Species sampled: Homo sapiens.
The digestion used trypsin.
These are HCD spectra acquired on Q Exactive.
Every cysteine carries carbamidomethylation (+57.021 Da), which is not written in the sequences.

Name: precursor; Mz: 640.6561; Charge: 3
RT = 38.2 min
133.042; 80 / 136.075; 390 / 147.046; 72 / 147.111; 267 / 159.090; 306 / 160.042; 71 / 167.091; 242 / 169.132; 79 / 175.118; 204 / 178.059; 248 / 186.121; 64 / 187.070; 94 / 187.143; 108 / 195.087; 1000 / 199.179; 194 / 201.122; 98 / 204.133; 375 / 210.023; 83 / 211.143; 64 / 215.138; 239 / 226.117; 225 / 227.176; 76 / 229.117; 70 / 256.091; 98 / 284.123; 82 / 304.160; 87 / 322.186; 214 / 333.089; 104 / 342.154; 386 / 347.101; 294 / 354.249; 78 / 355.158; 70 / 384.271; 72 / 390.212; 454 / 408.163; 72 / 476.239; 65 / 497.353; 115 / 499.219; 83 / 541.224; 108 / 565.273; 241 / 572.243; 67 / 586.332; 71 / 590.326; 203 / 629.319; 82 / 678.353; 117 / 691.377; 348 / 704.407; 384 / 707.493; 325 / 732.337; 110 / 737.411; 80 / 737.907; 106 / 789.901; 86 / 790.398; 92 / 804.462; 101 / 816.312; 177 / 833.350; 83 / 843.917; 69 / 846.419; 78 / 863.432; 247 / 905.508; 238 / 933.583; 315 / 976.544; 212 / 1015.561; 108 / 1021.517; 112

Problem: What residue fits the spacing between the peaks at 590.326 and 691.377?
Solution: The gap amounts to 101.051; the matching residue is threonine (T) at residue mass 101.048.

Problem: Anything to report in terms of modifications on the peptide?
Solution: None.

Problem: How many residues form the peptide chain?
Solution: 17 residues in total.

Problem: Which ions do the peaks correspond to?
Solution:
mz,ion
147.111,y1
204.133,y2
390.212,y3
590.326,y5
691.377,y6
804.462,y7
905.508,y8
976.544,y9
789.901,y14++
863.432,y15++
195.087,b2
342.154,b3
572.243,b5
816.312,b7
186.121,y2-H2O
499.219,b9-H2O++
167.091,a2
187.143,int. TI-CO
201.122,int. SL
215.138,int. TI
159.090,imm. W
790.398,y14++ 13C

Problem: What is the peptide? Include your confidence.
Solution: GHFTEEDKATITSLWGK [0.99]

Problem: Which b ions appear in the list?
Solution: b2, b3, b5 and b7.